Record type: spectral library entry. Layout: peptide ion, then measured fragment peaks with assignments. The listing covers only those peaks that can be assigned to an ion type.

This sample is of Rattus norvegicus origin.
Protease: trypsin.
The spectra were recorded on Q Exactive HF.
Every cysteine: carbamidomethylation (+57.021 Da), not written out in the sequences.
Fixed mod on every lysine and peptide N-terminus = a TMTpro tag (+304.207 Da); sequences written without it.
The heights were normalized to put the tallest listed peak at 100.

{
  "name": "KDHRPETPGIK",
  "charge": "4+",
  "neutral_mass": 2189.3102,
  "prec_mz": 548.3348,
  "mz": [451.320,621.425,718.478,852.543,1045.621,1128.676,1338.781,1371.799,1626.920,1712.010,1740.005],
  "abundance": [20,10,28,54,13,13,100,10,25,20,13],
  "ann": ["y1","y3","y4","b2","y7","b4-NH3","y9","b6","b9","a10","b10"]
}
Chance of being right: 0.99

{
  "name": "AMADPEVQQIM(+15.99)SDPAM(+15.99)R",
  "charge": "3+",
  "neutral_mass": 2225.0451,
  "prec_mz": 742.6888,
  "mz": [175.119,199.108,227.103,228.134,257.125,305.215,326.171,376.252,426.246,490.244,507.292,578.329,628.306,692.304,693.356,775.340,790.409,839.339,888.424,891.457,919.452,952.421,990.525,1016.483,1018.521,1144.542,1146.579,1208.541,1274.637],
  "abundance": [5,5,14,4,5,3,2,7,34,29,8,12,4,6,100,18,9,11,12,6,60,5,4,8,18,6,5,3,4],
  "ann": ["y1","PE-CO internal","PE internal","VQ internal","QQ internal","cleaved tag","PEV internal","b1","y4-CH4SO","y4","b2","b3","y6-CH4SO","y6","b4","y7-CH4SO","b5","y7","y8-CH4SO","a6","b6","y8","a7","y9-CH4SO","b7","y10-CH4SO","b8","y10","b9"]
}
Chance of being right: 0.99

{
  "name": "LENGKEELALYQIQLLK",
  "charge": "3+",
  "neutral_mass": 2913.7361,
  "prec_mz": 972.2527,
  "mz": [305.214,418.299,451.320,564.404,677.489,788.521,805.547,918.631,1046.689,1150.709,1209.755,1279.750,1322.838,1408.794,1493.882,1521.878,1592.915,1678.004,1705.999,1841.067,1869.062,1969.125,1997.121,2110.205,2238.262,2351.354,2914.741],
  "abundance": [9,9,46,37,31,13,34,24,13,6,15,7,7,32,9,47,100,8,82,11,50,9,67,25,23,9,37],
  "ann": ["cleaved tag","b1","y1","y2","y3","y4-NH3","y4","y5","y6","b5","y7","b6","y8","b7","a8","b8","b9","a10","b10","a11","b11","a12","b12","b13","b14","b15","precursor"]
}
Chance of being right: 0.99

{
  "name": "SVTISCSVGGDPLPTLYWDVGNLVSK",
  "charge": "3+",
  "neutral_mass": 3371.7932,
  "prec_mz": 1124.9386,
  "mz": [294.181,312.192,451.320,475.255,538.352,592.363,637.421,705.447,750.505,776.363,792.479,864.548,921.570,952.510,1020.638,1021.532,1039.541,1120.600,1135.666,1138.610,1195.633,1252.654,1321.746,1349.671,1367.682,1464.736,1484.809,1549.824,1577.818,1795.994],
  "abundance": [16,9,38,9,76,21,49,38,21,19,26,18,56,16,20,16,25,26,27,32,16,12,27,18,100,16,21,10,62,19],
  "ann": ["LPT-H2O internal","LPT internal","y1","PTLY internal","y2","b3","y3","b4","y4","PTLYWD internal","b5","y5","y6","b6","y7","b7-H2O","b7","b8-H2O","y8","b8","b9","b10","y9","b11-H2O","b11","b12","y10","a13","b13","y13"]
}
Chance of being right: 0.99

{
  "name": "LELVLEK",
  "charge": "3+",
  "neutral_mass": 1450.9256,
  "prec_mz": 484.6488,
  "mz": [185.165,213.160,215.139,226.164,243.134,305.214,390.303,418.298,451.320,519.346,547.341,562.352,580.362,632.430,660.425,693.447,731.499,759.493,792.515,872.577],
  "abundance": [4,1,7,2,4,7,3,13,44,4,74,15,49,12,100,29,6,46,2,2],
  "ann": ["LV-CO internal","LV internal","EL-CO internal","y1(2+)","EL internal","cleaved tag","a1","b1","y1","a2","b2","y2-H2O","y2","a3","b3","y3","a4","b4","y4","b5"]
}
Chance of being right: 0.99

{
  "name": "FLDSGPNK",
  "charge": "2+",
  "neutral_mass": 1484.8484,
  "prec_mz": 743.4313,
  "mz": [120.081,305.215,424.288,451.320,452.283,565.366,662.416,680.394,719.437,734.426,767.427,806.471,824.447,921.496,1034.581,1035.540,1485.857],
  "abundance": [4,18,10,21,27,13,21,39,21,4,12,38,16,17,13,8,100],
  "ann": ["imm(F)","cleaved tag","a1","y1","b1","b2","y3","b3","y4","precursor-H2O(2+)","b4","y5","b5","b6","y7","b7","precursor"]
}
Chance of being right: 0.99